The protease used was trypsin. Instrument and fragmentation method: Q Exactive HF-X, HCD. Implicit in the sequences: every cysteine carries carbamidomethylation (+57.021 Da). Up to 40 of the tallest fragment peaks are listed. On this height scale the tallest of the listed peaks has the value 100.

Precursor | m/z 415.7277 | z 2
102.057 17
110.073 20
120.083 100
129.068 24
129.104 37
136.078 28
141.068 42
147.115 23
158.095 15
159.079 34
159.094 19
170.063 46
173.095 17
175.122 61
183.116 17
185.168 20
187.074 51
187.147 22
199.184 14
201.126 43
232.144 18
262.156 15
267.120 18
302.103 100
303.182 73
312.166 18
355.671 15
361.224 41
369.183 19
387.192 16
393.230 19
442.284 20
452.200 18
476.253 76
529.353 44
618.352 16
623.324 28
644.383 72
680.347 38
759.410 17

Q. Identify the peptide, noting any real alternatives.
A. ADDIIAGR
Confidence: 0.99

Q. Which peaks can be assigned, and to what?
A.
175.122  y1
232.144  y2
303.182  y3
529.353  y5
644.383  y6
759.410  y7
187.074  b2
302.103  b3
158.095  y1-NH3
159.079  a2

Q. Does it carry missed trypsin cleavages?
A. No site was missed.

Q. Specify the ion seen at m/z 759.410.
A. That's y7 at m/z 759.410, in other words the last 7 residues (DDIIAGR), charge 1+.

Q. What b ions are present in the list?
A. b2 and b3.